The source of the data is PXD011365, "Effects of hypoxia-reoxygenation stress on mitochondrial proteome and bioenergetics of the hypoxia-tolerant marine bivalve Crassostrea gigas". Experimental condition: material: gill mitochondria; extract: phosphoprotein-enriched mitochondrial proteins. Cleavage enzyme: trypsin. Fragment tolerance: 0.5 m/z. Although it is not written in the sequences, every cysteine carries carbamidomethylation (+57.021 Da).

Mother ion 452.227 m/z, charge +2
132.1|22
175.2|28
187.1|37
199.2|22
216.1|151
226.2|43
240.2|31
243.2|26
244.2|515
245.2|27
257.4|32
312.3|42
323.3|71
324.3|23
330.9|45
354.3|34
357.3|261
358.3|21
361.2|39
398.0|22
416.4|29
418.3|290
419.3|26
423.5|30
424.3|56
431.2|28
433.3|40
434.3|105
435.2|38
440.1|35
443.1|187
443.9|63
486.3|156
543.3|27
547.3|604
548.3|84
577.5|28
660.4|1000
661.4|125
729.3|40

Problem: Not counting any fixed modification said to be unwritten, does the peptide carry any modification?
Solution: No, none to report.

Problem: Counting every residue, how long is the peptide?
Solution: 7 amino acid residues.

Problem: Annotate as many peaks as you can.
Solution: 175.2 = y1, 361.2 = y2, 418.3 = y3, 547.3 = y4, 660.4 = y5, 330.9 = y5²⁺, 244.2 = b2, 357.3 = b3, 486.3 = b4, 543.3 = b5, 729.3 = b6, 226.2 = b2-H2O, 216.1 = a2, 443.1 = p-H2O²⁺, 358.3 = b3 iso1, 419.3 = y3 iso1, 548.3 = y4 iso1, 661.4 = y5 iso1

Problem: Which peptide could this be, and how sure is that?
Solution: GWLEGWR
Match confidence: 99%

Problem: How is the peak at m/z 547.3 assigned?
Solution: The peak at m/z 547.3 is the ion y4, which here means the last 4 residues (EGWR), charge 1+.